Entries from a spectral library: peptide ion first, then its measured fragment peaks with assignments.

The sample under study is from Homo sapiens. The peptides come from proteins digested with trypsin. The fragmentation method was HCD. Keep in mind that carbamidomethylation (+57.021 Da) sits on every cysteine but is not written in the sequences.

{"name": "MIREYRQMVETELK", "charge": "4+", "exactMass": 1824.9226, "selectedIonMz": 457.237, "peak_list": [[102.055, 20, "Imm-E"], [104.053, 31, "Imm-M"], [120.081, 6], [129.102, 34, "y1-H2O"], [130.086, 20, "y1-NH3"], [143.118, 5], [147.113, 33, "y1"], [213.087, 6, "int. ET-H2O"], [215.139, 5], [217.137, 7, "a2"], [231.097, 12, "int. ET"], [260.196, 40, "y2"], [326.503, 10, "b7^3"], [342.129, 10, "int. ETE-H2O"], [344.851, 22], [360.139, 7, "int. ETE"], [360.853, 6], [371.229, 11, "y3-H2O"], [389.240, 8, "y3"], [423.731, 5], [425.223, 23, "b6^2"], [475.254, 21], [489.252, 100, "b7^2"], [490.284, 20, "y4"], [510.773, 44], [540.775, 56], [554.772, 65, "b8^2"], [559.629, 5], [565.635, 11, "y13^3"], [590.310, 30], [601.328, 23], [604.307, 25, "b9^2"], [619.329, 28, "y5"], [631.365, 7], [636.860, 7], [642.357, 5], [654.830, 6], [668.827, 15, "b10^2"], [710.345, 5, "b11-H2O^2"], [718.353, 10]]}
Chance of being right: 99%

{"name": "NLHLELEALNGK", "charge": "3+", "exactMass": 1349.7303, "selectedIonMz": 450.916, "peak_list": [[102.055, 62, "Imm-E"], [110.072, 35, "Imm-H"], [120.081, 100], [129.102, 45, "y1-H2O"], [130.050, 25], [130.086, 24, "y1-NH3"], [136.076, 27], [147.076, 22], [147.113, 35, "y1"], [157.133, 17], [197.128, 13], [204.134, 52, "y2"], [214.098, 14], [215.139, 15], [241.129, 14], [251.150, 23, "int. LH"], [258.143, 14], [301.150, 25, "y3-NH3"], [318.176, 50, "y3"], [319.160, 33], [365.193, 33, "b3"], [380.193, 14, "int. HLE"], [404.232, 30], [423.222, 18], [431.260, 40, "y4"], [446.776, 15], [460.774, 35], [478.277, 20, "b4"], [483.266, 21], [502.298, 69, "y5"], [503.284, 18], [510.253, 26], [528.314, 26], [559.823, 41], [573.822, 80], [607.318, 77, "b5"], [613.330, 24, "y6-H2O"], [625.330, 21], [631.341, 26, "y6"], [720.402, 26, "b6"]]}
Chance of being right: 99%

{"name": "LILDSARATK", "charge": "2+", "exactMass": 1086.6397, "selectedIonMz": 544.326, "peak_list": [[102.055, 2], [110.071, 2], [120.065, 1], [120.081, 3], [129.102, 10, "y1-H2O"], [130.086, 4, "y1-NH3"], [131.081, 2, "int. SA-CO"], [136.075, 2], [147.113, 7, "y1"], [159.076, 2, "int. SA"], [183.113, 1], [199.180, 91, "a2"], [201.123, 3, "int. LD-CO"], [215.138, 2], [227.152, 2], [227.175, 39, "b2"], [229.117, 4, "int. LD"], [248.159, 3, "y2"], [317.187, 3, "y6^2"], [344.183, 2], [374.702, 2, "y7^2"], [422.238, 2, "y8-H2O^2"], [431.242, 22, "y8^2"], [475.301, 2, "y4"], [476.272, 2], [487.784, 13, "y9^2"], [505.270, 3], [546.334, 4, "y5"], [579.302, 2], [620.297, 3], [633.368, 26, "y6"], [715.364, 3], [730.387, 3, "y7-H2O"], [733.384, 8], [748.393, 36, "y7"], [751.422, 1], [843.462, 5, "y8-H2O"], [861.476, 100, "y8"], [941.547, 2, "b9"], [974.569, 6, "y9"]]}
Chance of being right: 99%